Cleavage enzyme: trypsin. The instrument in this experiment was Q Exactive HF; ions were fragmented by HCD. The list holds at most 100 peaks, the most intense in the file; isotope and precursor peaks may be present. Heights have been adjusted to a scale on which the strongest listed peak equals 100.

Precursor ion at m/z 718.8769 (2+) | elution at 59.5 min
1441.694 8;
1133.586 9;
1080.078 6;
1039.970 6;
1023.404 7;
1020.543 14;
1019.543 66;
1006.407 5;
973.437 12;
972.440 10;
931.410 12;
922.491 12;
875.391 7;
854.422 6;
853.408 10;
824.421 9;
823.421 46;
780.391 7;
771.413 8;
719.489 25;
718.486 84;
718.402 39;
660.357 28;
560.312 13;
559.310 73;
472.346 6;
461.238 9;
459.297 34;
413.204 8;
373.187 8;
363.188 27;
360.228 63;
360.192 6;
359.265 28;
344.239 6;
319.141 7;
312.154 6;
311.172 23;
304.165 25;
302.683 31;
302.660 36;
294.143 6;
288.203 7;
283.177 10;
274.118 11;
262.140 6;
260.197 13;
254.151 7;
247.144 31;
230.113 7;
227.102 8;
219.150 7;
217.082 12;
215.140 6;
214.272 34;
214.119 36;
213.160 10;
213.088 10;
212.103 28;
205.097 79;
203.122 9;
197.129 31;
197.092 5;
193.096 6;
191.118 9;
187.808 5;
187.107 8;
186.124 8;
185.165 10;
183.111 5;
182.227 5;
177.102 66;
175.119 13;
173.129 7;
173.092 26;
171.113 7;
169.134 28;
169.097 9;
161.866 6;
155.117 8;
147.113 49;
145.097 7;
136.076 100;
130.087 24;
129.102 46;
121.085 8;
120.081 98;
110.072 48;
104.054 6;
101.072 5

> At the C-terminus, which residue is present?
K, that is, lysine.

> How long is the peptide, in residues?
Residue count: 13.

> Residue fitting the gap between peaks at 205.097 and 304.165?
Gap 99.068: valine (V), residue mass 99.068.

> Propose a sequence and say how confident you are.
GFVNPVYTPVTDK - very strong, 99%

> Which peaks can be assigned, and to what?
immonium F (120.081); immonium F isotope (121.085); y1-H2O (129.102); y1-NH3 (130.087); immonium Y (136.076); y1 (147.113); internal PV-CO (169.134); a2 (177.102); internal VN-CO (186.124); internal PV (197.129); b2 (205.097); internal NP (212.103); internal VN (214.119); internal TD (217.082); internal FV-CO (219.150); internal FV (247.144); y2 (262.140); b3 (304.165); internal VNP (311.172); internal PVY (360.192); y3 (363.188); internal PVTD (413.204); internal PVYT (461.238); y5 (559.310); y5 isotope (560.312); y6 (660.357); y7 (823.421); y7 isotope (824.421); y8 (922.491); y9 (1019.543); y9 isotope (1020.543); y10 (1133.586)

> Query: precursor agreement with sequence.
Theory gives m/z 718.8746; the error is then +3.1 ppm.

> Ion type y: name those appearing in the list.
y1, y2, y3, y5, y6, y7, y8, y9 and y10.